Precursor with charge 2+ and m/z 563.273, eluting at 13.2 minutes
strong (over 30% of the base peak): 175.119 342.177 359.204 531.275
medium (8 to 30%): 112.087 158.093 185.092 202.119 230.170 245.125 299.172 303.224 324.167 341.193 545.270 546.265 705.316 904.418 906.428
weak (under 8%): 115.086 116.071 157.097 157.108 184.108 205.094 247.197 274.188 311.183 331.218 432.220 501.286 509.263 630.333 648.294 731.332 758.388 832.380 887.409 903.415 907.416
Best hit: [TMT6plex]-TM[Oxidation]SEQER [almost certain, 98%]
Modifications: a TMT 6/10/11-plex tag on the N-terminus and oxidation on M2
Elemental formula: C41[13C]4H77N12[15N]O18S
Calculated monoisotopic mass: 1124.5335 Da
Bond coverage: 4 of 6
Organism: Homo sapiens
Neutral mass: 1124.531 Da
Ion assignments: 175.119 is y1+, 432.220 is y3+, 648.294 is y5+, 331.218 is b1+, 157.108 is y1-H2O+, 158.093 is y1-NH3+, 731.332 is y6-CH4SO+, 501.286 is b3-CH4SO+, 630.333 is b4-CH4SO+, 758.388 is b5-CH4SO+, 303.224 is a1+, 531.275 is precursor-CH4SO++, 112.087 is immonium R-NH3, 230.170 is whole tag

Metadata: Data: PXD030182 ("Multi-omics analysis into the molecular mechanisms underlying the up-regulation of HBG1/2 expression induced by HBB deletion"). Species: Homo sapiens. The sample: strain: HUDEP2; material: cells; mixed conditions: wild type and HBB knockout. enzyme=trypsin. Fragment spectra were generated by HCD and measured on LTQ Orbitrap.